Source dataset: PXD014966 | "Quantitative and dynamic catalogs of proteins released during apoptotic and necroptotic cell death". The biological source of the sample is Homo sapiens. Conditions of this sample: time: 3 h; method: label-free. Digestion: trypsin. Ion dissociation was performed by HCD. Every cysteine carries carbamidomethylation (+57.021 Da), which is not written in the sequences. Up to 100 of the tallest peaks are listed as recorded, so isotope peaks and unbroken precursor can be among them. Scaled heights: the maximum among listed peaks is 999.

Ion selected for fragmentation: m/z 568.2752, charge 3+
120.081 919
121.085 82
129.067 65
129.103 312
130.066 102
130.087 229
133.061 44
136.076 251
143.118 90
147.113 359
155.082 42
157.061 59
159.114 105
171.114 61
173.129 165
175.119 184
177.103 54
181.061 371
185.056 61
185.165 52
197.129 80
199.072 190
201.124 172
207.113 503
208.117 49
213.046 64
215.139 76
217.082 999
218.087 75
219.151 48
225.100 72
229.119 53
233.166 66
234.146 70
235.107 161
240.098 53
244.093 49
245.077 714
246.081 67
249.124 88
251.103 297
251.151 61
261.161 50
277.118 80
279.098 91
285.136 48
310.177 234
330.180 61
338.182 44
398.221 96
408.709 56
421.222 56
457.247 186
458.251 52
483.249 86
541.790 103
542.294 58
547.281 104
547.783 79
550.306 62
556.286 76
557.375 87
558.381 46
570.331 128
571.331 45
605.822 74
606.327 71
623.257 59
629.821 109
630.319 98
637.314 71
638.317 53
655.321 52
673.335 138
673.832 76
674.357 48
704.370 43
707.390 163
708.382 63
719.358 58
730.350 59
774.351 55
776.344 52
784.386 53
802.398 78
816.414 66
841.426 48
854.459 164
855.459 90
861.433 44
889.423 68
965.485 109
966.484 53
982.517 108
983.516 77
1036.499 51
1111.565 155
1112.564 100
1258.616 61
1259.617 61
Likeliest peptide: DELSFEQFHLFYK
Estimated confidence: near certain, 99%
Also possible: -
Modified residues: none
Chemical formula: C82H111N17O23
Calculated monoisotopic mass: 1701.8039 Da
Explained intensity: 65%
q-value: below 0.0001
Organism: Homo sapiens
Neutral mass: 1701.804 Da
Annotation:
ion	m/z
a2	217.082
F immonium	120.081
b2	245.077
internal SF-CO	207.113
y1	147.113
y1-H2O	129.103
Y immonium	136.076
y2	310.177
y1-NH3	130.087
y3	457.247
internal LS	201.124
internal LS-CO	173.129
y6	854.459
y5	707.390
internal SF	235.107
y8	1111.565
y10^2	673.335
y4	570.331
y9^2	629.821
y7-NH3	965.485
y7	982.517
y8-H2O^2	547.281
y8 iso1	1112.564
y9^2 iso1	630.319
internal FHL	398.221
y6 iso1	855.459
internal FE-CO	249.124
y7-NH3^2	483.249
F immonium iso1	121.085
internal FE	277.118
y8-H2O^2 iso1	547.783
y7 iso1	983.516
y8^2	556.286
y10^2 iso1	673.832
a2 iso1	218.087
b2 iso1	246.081
internal LF-CO	233.166
internal HL	251.151
y7-NH3 iso1	966.484
y3 iso1	458.251
internal LF	261.161
internal SF-CO iso1	208.117
internal FH	285.136
y4 iso1	571.331